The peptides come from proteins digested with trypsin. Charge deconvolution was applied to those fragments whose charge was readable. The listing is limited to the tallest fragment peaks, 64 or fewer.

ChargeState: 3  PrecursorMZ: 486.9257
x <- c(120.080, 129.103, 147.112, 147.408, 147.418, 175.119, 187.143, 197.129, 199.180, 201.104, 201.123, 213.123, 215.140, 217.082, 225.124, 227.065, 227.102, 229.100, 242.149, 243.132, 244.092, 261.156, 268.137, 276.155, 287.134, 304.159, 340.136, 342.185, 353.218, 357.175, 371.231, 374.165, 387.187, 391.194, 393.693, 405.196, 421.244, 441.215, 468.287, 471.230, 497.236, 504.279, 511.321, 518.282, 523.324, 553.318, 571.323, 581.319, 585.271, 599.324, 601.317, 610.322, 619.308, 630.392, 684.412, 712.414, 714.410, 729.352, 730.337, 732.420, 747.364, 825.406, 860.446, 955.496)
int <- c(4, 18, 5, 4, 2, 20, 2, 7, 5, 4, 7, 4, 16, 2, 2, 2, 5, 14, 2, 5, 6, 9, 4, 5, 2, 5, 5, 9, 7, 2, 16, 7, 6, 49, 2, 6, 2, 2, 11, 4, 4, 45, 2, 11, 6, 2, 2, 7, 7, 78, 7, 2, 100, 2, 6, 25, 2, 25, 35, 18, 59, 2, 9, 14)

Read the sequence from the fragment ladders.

Charge 3+ and m/z 486.9257 put the neutral mass of the precursor at 1457.755 Da.

Reading the y ions from the C-terminus, with water plus a proton (19.018) as the start:
y1 175.119: +156.101 = R
y2 304.159: +129.040 = E
y3 391.194: +87.035 = S
y4 504.279: +113.085 = L/I
y5 619.308: +115.029 = D
y6 747.364: +128.056 = Q
y7 860.446: +113.082 = L/I
Subtracting the last y ion from MH+: 598.32 = a gap (residues unknown)

The b series is read from the N-terminus and starts from a proton (1.007):
b ion 371.231: +370.224 = a gap (residues unknown)
b ion 468.287: +97.056 = P
b ion 599.324: +131.037 = M
b ion 712.414: +113.090 = L/I
b ion 955.496: +243.082 = a mass that would fit D + Q, or E + N, or G + W

These steps get as far as {370.224}PMLQDLSER, leaving the gaps open. L is written for L/I.

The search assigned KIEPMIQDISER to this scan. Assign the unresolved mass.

370.224 Da is KIE, whose residues add up to 370.222.
The peptide's calculated mass is 1457.755 Da.

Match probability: 0.99
Peak labels:
| m/z | ion |
|---|---|
| 175.119 | y1 |
| 304.159 | y2 |
| 391.194 | y3 |
| 504.279 | y4 |
| 619.308 | y5 |
| 747.364 | y6 |
| 860.446 | y7 |
| 371.231 | b3 |
| 468.287 | b4 |
| 599.324 | b5 |
| 712.414 | b6 |
| 955.496 | b8 |
| 287.134 | y2-NH3 |
| 374.165 | y3-NH3 |
| 729.352 | y6-H2O |
| 730.337 | y6-NH3 |
| 353.218 | b3-H2O |
| 581.319 | b5-H2O |
| 684.412 | a6 |
| 201.104 | int(PM-CO) |
| 201.123 | int(IS) |
| 217.082 | int(SE) |
| 227.102 | int(EP) |
| 229.100 | int(PM) |
| 242.149 | int(IQ) |
| 244.092 | int(QD) |
| 342.185 | int(PMI) |
| 357.175 | int(IQD) |
| 471.230 | int(IEPM) |
| 585.271 | int(PMIQD) |